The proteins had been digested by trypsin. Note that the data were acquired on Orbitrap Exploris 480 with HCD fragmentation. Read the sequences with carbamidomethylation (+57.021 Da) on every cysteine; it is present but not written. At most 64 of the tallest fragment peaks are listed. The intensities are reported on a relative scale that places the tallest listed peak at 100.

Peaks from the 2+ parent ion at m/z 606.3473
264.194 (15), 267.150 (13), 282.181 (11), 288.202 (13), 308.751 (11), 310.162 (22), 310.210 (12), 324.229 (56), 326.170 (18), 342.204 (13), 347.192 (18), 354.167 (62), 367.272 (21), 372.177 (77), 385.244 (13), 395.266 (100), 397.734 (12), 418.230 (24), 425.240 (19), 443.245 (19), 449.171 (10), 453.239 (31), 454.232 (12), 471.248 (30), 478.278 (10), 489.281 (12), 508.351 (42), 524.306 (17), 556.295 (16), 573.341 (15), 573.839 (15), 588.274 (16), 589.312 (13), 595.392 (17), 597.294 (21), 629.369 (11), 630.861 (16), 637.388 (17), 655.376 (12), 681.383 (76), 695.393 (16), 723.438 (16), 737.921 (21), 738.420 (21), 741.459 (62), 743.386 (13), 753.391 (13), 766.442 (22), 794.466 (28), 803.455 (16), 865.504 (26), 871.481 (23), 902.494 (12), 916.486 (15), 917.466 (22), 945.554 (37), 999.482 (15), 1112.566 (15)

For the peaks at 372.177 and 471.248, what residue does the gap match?
With a residue mass of 99.068, valine (V) matches the gap of 99.071.

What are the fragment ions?
395.266 (internal PIIA) | 372.177 (b3) | 681.383 (b6) | 354.167 (b3-18) | 741.459 (y7) | 324.229 (internal PII) | 508.351 (internal PIIAL) | 453.239 (b4-18) | 471.248 (b4) | 794.466 (b7) | 865.504 (b8) | 418.230 (y4) | 347.192 (y3) | 326.170 (internal EVP) | 723.438 (y7-18) | 342.204 (internal LEV) | 385.244 (internal IALS) | 310.210 (internal VPI)

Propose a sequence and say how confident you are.
1. ELEVPIIALSQ (0.99)

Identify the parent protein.
Replicative DNA helicase (dnaB, A0A7Y4IJ84), residues 355 to 365; the same sequence is also encoded elsewhere (other genes: 1).

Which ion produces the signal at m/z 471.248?
m/z 471.248 represents b4, namely the first 4 residues (ELEV), charge 1+.